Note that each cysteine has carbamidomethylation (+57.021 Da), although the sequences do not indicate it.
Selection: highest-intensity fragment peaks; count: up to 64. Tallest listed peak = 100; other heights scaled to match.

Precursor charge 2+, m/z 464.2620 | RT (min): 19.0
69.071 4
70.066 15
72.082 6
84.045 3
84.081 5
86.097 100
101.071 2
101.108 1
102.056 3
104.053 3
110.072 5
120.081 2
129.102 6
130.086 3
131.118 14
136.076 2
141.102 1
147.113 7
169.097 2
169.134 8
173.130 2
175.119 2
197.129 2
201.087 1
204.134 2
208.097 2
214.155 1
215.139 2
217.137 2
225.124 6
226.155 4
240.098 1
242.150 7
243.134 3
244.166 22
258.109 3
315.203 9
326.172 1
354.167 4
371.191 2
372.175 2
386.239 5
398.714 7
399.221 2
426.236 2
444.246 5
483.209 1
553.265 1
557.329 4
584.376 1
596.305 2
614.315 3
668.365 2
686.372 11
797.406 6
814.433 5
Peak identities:
y1 +K 147.113
y2 +P 244.166
y3 +A 315.203
y4 +E 444.246
y5 +L 557.329
y6 +E 686.372
y7 +Q 814.433
b2 +IQ 242.150
b3 +E 371.191
y1-H2O 129.102
y1-NH3 130.086
y2-H2O 226.155
y4-H2O 426.236
y6-H2O 668.365
y7-NH3 797.406
y7-H2O 2+ 398.714
b2-NH3 225.124
b3-NH3 354.167
a2 214.155
int(AP-CO) 141.102
int(AP) 169.097
int(EA) 201.087
int(EL-CO) 215.139
int(QE-H2O) 240.098
int(EL) 243.134
int(QE) 258.109
int(ELE) 372.175
immonium P 70.066
immonium E-H2O 84.045
immonium K-NH3 84.081
immonium L/I 86.097
immonium Q 101.071
immonium K 101.108
immonium E 102.056
Putative peptide: IQELEAPK
Estimated confidence: 50%
Other possibilities: IQEIEAPK [50%]
I/L variants: identical fragment masses.

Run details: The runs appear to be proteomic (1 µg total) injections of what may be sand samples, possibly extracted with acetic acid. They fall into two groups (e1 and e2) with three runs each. Protease used: trypsin. These are HCD spectra.